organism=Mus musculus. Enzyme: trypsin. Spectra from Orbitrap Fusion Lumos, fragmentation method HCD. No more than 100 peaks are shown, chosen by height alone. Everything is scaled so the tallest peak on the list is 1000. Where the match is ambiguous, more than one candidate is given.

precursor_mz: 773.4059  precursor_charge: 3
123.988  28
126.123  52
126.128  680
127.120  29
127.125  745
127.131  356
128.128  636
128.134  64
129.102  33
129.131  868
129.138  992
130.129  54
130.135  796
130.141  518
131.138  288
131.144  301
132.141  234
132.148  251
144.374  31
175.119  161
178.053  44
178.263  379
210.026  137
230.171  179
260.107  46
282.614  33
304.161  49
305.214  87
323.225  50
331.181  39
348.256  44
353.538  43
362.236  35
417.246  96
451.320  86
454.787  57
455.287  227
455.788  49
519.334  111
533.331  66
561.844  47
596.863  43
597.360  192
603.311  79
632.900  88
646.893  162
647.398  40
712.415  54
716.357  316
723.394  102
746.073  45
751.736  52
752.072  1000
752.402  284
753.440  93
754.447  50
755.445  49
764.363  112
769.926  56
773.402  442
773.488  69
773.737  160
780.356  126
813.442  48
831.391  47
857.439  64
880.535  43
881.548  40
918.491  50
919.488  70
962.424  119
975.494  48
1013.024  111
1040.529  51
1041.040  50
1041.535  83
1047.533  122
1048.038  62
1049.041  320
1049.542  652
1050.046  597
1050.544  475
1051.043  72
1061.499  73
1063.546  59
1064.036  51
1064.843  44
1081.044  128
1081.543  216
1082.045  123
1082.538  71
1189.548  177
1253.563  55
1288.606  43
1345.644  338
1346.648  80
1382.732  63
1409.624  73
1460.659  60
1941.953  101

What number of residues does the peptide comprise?
A total of 16 residues.

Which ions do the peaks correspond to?
mz,ion
175.119,y1+ +R
304.161,y2+ +E
417.246,y3+ +L
780.356,y6+ +SM[Oxidation]E
1253.563,y11+
1409.624,y13+ +GV
362.236,b1+ +[TMTpro]-G
455.287,b3++ +K[TMTpro]D
533.331,b5++ +GV
561.844,b6++ +G
597.360,b7++ +A
646.893,b8++ +V
712.415,b9++ +M
769.926,b10++ +D
813.442,b11++ +S
716.357,y6-CH4SO+
962.424,y8-CH4SO+
1061.499,y9-CH4SO+
1189.548,y11-CH4SO+
1345.644,y13-CH4SO+
1460.659,y14-CH4SO+
1063.546,b15-H2O++
752.072,precursor-CH4SO+++
773.402,precursor+++
305.214,tag ion
126.123,reporter ion
126.128,reporter ion
127.120,reporter ion
127.125,reporter ion
127.131,reporter ion
128.128,reporter ion
128.134,reporter ion
129.131,reporter ion
129.138,reporter ion
130.129,reporter ion
130.135,reporter ion
130.141,reporter ion
131.138,reporter ion
131.144,reporter ion
132.141,reporter ion
132.148,reporter ion
455.788,b3++ isotope
647.398,b8++ isotope
752.402,precursor-CH4SO+++ isotope
773.737,precursor+++ isotope
1346.648,y13-CH4SO+ isotope

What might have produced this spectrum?
[TMTpro]-GK[TMTpro]DGVGAVMDSM[Oxidation]ELER
Match probability: 99%
Lower-ranked matches: none

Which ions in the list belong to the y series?
y1, y2, y3, y6, y11 and y13.

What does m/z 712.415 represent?
The peak at m/z 712.415 is assigned to b9++, which represents the first 9 residues (GKDGVGAVM), charge 2+.

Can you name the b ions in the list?
b1, b3, b5, b6, b7, b8, b9, b10 and b11.

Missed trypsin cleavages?
1 missed, following K2.